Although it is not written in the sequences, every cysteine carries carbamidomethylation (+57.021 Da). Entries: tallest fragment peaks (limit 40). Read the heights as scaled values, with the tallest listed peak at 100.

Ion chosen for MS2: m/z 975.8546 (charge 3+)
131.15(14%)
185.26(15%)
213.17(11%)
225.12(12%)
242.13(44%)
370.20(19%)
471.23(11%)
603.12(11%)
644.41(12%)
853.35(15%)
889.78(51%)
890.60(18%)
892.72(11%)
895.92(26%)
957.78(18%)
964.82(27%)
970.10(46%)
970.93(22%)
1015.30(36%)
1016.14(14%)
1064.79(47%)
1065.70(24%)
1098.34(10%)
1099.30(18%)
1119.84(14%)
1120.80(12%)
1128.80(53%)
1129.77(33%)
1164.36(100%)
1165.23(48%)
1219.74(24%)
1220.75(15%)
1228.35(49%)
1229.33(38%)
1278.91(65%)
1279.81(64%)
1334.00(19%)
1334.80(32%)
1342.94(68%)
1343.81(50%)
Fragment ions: 644.41 y5+, 957.78 y16++, 1015.30 y17++ +D, 1064.79 y18++ +V, 1128.80 y19++ +Q, 1164.36 y20++ +A, 1228.35 y21++ +Q, 1278.91 y22++ +T, 1342.94 y23++ +Q, 895.92 y23+++, 242.13 b2+ +LQ, 370.20 b3+ +Q, 471.23 b4+ +T, 1119.84 y19-H2O++, 225.12 b2-NH3+, 970.10 p-H2O+++
Rank 1: LQQTQAQVDEVVDIMRVNVDKVLER - high
Mods: none
Molecular formula: C124H213N37O42S
Theoretical neutral mass: 2924.5390 Da
Mass error: +1.0 ppm
Explained intensity: 51%
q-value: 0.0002
Residues whose order the peaks leave open: L1-Q2, E10-D20, K21-R25

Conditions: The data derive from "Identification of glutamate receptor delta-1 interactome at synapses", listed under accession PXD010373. Sample organism: Mus musculus. Recorded for this sample: strain: Swiss; material: brain synaptic membrane fraction; time: postnatal day 15; extract: immunoprecipitation, on-bead tryptic digest. The proteins underwent trypsin digestion. Instrument and fragmentation method: Orbitrap Fusion Lumos, HCD. Low-resolution MS/MS; allow 0.5 m/z on fragment masses.